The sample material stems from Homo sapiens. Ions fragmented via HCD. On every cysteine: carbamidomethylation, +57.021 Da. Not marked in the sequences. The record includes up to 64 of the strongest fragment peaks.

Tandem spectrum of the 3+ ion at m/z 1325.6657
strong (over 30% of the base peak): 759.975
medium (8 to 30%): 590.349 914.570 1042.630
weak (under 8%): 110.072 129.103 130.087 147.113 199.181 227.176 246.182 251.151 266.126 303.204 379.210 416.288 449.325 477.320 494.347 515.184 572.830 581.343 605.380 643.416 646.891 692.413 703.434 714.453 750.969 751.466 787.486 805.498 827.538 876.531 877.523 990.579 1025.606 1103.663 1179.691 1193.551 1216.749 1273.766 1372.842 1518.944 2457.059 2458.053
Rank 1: [Acetyl]-VECLNYQHYKGSDFDCELRLLIHQSLAGGIIGVK - very likely
Mods: acetylation on the N-terminus
Molecular formula: C176H276N48O53S2
Intensity explained: 87%
Backbone bonds with an ion: 13 of 33
Source protein: Heterogeneous nuclear ribonucleoprotein K (HNRNPK, P61978)
Residues: 130-163
Species: Homo sapiens
Observed mass: 3973.975 Da
Residues the ladder does not order: V1-R19, G28-I30
Ions assigned: 110.07 Imm-H, 129.10 y1-H2O+, 130.09 y1-NH3+, 147.11 y1+, 199.18 internal LL-CO, 227.18 internal LL, 246.18 y2+, 251.15 internal IH, 266.13 internal QH, 303.20 y3+, 379.21 internal IHQ, 416.29 y4+, 477.32 internal LLIH, 581.34 y12-H2O++, 590.35 y12++, 643.42 y7+, 646.89 y13++, 703.43 y14++, 714.45 y8+, 750.97 y15-H2O++, 751.47 y15-NH3++, 759.98 y15++, 827.54 y9+, 914.57 y10+, 1025.61 y11-NH3+, 1042.63 y11+, 1179.69 y12+, 1518.94 y15+, 2457.06 b19+, 2458.05 b19+ iso1